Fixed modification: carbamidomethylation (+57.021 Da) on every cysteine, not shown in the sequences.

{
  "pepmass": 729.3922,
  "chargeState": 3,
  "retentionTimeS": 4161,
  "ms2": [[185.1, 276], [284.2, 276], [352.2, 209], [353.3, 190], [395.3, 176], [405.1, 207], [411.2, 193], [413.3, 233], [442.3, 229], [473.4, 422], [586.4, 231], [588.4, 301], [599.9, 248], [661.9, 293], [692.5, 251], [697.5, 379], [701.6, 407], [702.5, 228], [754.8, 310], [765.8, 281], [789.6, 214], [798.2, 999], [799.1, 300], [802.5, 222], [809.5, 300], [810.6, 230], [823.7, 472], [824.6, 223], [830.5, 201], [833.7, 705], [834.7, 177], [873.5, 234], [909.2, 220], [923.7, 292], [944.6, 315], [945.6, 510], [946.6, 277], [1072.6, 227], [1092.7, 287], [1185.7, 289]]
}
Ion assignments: 185.1 -> b2 | 284.2 -> y2 or b3 | 395.3 -> b4-H2O | 413.3 -> b4 | 442.3 -> y4 | 473.4 -> y9^2 | 692.5 -> y6 | 823.7 -> y15^2 | 830.5 -> y8-H2O | 945.6 -> y9 | 946.6 -> y9 iso1 | 1092.7 -> y10
Likeliest peptide: LAVEQPDVEIFPVGIHGTHK
Conf.: 90%
Also possible: none in contention
Mods: none | Elemental formula: C100H156N26O29 | Intensity explained: 30% | Observed mass: 2185.155 Da

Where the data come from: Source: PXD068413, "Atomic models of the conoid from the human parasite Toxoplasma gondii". Sample species: Toxoplasma gondii. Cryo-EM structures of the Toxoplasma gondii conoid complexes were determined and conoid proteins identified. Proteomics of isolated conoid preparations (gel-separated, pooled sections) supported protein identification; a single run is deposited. Protein digestion was performed with trypsin. MS instrument: Orbitrap Eclipse. Fragment tolerance: 0.5 m/z.